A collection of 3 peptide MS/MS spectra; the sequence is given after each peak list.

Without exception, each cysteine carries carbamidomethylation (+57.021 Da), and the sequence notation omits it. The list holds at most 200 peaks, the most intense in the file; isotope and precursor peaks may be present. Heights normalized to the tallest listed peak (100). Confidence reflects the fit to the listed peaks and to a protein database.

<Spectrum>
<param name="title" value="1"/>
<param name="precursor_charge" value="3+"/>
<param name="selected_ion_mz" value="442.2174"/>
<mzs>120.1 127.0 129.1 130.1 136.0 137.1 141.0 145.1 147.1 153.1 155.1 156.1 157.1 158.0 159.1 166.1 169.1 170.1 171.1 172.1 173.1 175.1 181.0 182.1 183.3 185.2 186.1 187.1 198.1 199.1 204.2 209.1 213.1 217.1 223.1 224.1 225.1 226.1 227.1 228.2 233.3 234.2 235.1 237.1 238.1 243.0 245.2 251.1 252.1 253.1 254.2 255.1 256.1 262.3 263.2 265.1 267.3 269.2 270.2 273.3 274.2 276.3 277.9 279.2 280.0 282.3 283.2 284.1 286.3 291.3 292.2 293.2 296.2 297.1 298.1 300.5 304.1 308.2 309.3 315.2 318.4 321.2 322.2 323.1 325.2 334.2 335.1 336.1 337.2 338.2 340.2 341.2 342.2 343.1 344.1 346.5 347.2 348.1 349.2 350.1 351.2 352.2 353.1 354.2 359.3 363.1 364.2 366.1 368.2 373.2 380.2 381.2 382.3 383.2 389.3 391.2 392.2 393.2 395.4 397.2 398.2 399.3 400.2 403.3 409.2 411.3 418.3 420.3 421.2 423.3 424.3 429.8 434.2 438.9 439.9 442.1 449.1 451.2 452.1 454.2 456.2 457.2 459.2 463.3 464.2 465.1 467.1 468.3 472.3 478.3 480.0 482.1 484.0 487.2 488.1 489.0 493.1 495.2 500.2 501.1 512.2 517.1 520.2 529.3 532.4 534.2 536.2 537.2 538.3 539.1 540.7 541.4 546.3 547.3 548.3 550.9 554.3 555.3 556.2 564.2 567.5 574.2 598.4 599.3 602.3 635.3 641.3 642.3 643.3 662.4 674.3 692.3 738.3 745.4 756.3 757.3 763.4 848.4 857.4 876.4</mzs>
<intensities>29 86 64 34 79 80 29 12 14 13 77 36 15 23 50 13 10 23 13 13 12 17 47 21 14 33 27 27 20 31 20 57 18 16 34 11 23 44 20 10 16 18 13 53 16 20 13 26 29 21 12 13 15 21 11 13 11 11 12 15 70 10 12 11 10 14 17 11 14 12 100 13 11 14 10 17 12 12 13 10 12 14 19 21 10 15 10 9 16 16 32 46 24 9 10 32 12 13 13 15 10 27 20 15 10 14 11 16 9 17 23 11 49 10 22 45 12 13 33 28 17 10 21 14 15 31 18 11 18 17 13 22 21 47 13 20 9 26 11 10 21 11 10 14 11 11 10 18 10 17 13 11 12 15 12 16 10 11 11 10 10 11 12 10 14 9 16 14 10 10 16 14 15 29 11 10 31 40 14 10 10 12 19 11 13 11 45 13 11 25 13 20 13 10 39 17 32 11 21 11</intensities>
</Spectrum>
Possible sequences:
* GPQNATDSYVHK(+8.01)	almost certain, 99%
Ions assigned:
292.2  y2
127.0  a2
137.1  y1-H2O
136.0  imm(Y)
155.1  y1 or b2
274.2  y2-H2O
641.3  y5
391.2  y3
756.3  y6
554.3  y4
857.4  y7
757.3  y6 isotope
642.3  y5 isotope
255.1  a3
392.2  y3 isotope

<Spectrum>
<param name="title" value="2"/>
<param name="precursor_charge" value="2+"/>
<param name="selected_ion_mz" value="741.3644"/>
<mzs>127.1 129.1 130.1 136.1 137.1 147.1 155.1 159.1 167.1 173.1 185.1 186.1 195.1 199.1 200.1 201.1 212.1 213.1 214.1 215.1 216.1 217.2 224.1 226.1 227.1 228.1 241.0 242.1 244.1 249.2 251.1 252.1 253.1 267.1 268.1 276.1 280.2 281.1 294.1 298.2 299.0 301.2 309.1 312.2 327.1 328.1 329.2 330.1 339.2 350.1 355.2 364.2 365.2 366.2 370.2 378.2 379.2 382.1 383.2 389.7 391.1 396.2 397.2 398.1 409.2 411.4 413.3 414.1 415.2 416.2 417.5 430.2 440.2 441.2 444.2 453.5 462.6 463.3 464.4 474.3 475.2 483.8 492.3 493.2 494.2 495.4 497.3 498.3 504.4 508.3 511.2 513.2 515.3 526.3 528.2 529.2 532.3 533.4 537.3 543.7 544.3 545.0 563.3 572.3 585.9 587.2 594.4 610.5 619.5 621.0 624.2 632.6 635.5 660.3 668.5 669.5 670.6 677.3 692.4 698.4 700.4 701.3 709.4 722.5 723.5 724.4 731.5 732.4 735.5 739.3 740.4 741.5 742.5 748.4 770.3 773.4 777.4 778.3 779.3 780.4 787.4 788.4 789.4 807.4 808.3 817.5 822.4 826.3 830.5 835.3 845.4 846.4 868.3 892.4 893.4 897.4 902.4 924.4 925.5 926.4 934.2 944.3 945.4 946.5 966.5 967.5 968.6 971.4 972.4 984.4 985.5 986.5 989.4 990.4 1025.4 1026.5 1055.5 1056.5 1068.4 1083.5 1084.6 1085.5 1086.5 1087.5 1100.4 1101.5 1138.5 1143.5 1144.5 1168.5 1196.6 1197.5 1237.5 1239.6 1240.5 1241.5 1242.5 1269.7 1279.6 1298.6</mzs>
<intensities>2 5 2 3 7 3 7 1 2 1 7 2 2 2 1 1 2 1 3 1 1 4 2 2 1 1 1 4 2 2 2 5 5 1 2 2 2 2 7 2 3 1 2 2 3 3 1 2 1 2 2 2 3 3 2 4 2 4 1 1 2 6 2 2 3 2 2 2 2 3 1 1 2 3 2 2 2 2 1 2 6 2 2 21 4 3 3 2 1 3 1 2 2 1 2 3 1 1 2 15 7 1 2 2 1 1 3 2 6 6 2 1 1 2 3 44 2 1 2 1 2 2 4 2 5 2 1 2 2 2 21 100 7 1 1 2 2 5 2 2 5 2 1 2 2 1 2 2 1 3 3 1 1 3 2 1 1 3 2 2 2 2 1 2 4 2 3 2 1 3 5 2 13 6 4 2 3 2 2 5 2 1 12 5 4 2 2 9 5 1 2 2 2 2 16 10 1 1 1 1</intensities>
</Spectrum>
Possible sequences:
* SGPPGPPGGPGMPPGGR(+10.01)	almost certain, 99%
Ions assigned:
669.5  y15++
493.2  b6 or y5
1240.5  y14
543.7  y12++
989.4  y11 or b12
1086.5  y12 or b13
1241.5  y14 isotope
1143.5  y13
185.1  y1
621.0  y14++
1144.5  y13 isotope
778.3  y8
892.4  y10
299.0  y3
214.1  a3
835.3  y9
167.1  y1-H2O
127.1  b2-H2O
893.4  y10 isotope
624.2  y6
779.3  y8 isotope
339.2  b4

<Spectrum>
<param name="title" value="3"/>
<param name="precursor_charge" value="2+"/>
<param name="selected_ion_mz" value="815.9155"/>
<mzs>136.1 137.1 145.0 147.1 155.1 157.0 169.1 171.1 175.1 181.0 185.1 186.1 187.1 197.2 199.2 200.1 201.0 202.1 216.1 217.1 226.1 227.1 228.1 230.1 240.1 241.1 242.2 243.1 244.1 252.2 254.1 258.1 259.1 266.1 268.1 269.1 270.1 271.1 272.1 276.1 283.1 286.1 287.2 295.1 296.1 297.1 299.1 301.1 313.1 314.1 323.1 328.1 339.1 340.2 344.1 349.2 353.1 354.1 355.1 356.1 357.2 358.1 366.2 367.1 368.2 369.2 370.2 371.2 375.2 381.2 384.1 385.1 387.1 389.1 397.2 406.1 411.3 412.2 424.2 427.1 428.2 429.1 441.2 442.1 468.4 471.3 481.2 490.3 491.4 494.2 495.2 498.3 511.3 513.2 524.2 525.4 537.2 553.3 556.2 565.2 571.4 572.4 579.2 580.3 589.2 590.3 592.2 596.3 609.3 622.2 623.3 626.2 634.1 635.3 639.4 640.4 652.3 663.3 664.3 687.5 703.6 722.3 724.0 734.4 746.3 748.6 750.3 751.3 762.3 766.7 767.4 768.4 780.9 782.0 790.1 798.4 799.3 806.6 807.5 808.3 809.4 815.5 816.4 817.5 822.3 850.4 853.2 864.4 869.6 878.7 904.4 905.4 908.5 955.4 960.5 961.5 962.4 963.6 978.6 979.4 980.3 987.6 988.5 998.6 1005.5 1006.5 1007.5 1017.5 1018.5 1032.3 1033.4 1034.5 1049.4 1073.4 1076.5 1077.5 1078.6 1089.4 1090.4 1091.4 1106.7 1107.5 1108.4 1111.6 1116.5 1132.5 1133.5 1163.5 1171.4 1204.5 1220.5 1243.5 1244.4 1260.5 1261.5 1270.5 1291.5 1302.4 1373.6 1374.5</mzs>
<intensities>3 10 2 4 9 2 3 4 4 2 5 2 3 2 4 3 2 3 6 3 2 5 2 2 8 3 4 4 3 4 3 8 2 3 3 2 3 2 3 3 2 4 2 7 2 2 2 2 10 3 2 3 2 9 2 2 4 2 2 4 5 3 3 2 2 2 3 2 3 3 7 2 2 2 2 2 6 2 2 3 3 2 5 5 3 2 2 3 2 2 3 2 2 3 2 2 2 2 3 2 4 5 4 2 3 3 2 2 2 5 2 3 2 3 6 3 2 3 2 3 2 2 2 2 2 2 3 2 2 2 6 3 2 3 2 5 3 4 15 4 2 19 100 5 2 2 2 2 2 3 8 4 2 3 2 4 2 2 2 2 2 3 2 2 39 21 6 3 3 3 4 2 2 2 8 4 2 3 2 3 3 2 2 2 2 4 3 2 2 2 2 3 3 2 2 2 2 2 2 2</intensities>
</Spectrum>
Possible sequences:
* EQLQDLHDQIAGQK(+8.01)	almost certain, 99%
Ions assigned:
137.1  y1-H2O
155.1  y1
340.2  y3
904.4  y8
258.1  b2
240.1  b2-H2O
411.3  y4
767.4  y7
1132.5  y10
353.1  b3-H2O
961.5  b8-H2O
905.4  y8 isotope
1089.4  b9-H2O
1017.5  y9
687.5  y12++
768.4  y7 isotope
1133.5  y10 isotope
266.1  y2-NH3
1018.5  y9 isotope
635.3  y6-NH3
524.2  y5
1107.5  b9
864.4  b7
471.3  a4
283.1  y2
1220.5  b10
1291.5  b11
412.2  y4 isotope
596.3  b5-H2O
1108.4  b9 isotope
652.3  y6
230.1  a2

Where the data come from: The sample was taken from Homo sapiens. The spectra were recorded on Orbitrap Fusion. Fragment masses are of low resolution, good to about 0.5 m/z.